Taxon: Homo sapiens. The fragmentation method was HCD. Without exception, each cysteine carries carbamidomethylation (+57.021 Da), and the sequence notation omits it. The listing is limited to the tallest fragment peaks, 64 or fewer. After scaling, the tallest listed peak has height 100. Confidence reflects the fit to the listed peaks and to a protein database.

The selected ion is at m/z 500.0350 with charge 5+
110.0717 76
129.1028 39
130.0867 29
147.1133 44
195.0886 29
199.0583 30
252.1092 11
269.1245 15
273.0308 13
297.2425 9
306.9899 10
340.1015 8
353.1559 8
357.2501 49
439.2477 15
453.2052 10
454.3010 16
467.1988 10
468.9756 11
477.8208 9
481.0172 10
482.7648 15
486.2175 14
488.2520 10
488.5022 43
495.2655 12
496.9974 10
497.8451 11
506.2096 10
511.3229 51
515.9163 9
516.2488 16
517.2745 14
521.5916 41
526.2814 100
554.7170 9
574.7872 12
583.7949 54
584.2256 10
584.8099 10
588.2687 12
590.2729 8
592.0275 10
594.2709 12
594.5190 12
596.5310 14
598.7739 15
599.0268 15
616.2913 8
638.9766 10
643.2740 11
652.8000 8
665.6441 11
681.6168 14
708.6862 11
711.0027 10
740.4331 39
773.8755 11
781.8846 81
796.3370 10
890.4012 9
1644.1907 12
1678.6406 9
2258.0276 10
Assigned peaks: y1+ +K = 147.1133, y3+ +PL = 357.2501, y4+ +P = 454.3010, y5+ +G = 511.3229, y7+ +TQ = 740.4331, y8++ +H = 439.2477, y9++ +S = 482.7648, y10++ +S = 526.2814, y11++ +D = 583.7949, y15++ = 781.8846, y15+++ = 521.5916, y19+++ = 638.9766, b4+ = 467.1988, b8+ = 796.3370, y1-H2O+ = 129.1028, y1-NH3+ = 130.0867, y10-H2O++ = 517.2745, y11-H2O++ = 574.7872, internal GH = 195.0886, internal NH = 252.1092, internal PGN = 269.1245, internal NHT = 353.1559, imm(H) = 110.0717
Interpretation: NNHTNGTGHPGNQDSSHTQGPPLK at M+1
How sure: probable, 90%
Alternative assignments: none
Modified residues: none | Calculated monoisotopic mass: 2494.1334 Da | Taxon: Homo sapiens | Observed mass: 2495.139 Da (M+1 peak) | Stretches of unproven order: N1-T4, G6-G8, P10-Q13, T18-Q19, P22-L23